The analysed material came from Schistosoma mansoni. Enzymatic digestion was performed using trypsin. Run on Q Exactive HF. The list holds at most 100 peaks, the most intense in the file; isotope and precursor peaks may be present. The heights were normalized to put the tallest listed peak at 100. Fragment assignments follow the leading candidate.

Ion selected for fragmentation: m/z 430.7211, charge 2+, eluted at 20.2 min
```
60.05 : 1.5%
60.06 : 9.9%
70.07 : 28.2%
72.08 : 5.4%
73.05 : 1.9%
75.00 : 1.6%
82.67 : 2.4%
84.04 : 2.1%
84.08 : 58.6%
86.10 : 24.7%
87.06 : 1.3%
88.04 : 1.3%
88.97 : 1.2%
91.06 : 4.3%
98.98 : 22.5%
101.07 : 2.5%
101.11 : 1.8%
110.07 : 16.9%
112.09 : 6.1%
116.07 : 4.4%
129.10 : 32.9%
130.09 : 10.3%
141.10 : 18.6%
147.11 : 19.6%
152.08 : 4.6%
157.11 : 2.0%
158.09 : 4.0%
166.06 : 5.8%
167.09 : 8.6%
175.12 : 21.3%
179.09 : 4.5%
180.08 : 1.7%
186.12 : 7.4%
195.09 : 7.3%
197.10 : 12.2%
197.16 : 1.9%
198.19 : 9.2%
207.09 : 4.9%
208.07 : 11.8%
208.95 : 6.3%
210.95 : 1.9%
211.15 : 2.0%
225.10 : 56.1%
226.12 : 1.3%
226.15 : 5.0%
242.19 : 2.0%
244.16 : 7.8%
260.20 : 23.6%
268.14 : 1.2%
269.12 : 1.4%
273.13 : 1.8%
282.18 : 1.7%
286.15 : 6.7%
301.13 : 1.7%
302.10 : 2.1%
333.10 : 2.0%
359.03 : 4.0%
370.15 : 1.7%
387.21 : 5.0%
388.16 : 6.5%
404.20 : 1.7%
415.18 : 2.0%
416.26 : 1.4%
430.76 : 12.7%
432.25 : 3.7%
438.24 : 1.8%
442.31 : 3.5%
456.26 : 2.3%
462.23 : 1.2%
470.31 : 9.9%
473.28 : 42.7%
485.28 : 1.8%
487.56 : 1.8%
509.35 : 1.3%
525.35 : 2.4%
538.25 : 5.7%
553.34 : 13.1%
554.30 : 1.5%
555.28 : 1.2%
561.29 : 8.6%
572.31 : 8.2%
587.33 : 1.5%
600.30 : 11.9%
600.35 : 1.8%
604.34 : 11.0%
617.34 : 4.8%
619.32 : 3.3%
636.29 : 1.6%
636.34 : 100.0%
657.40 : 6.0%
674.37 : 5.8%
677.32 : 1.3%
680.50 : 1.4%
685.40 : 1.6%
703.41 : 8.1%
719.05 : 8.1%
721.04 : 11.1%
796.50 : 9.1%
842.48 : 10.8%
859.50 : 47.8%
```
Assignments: 60.05 = a1; 84.04 = Imm-Q-NH3; 86.10 = Imm-L/I; 101.07 = Imm-Q; 110.07 = Imm-H; 112.09 = Imm-R-NH3; 157.11 = y1-H2O; 158.09 = y1-NH3; 175.12 = y1; 197.10 = a2; 207.09 = b2-H2O; 225.10 = b2; 286.15 = y2-NH3; 370.15 = b3-H2O; 387.21 = y6 2+; 388.16 = b3; 416.26 = y3; 456.26 = y4-NH3; 462.23 = int. YGIQ; 473.28 = y4; 619.32 = y5-NH3; 636.34 = y5
Proposed sequence: SHYGIQR
Confidence: confident, 99%
Modified residues: none
Theoretical neutral mass: 859.4300 Da
Share of listed intensity explained: 36%
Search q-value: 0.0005
Observed mass: 859.428 Da
Order not shown by the fragments: I5-Q6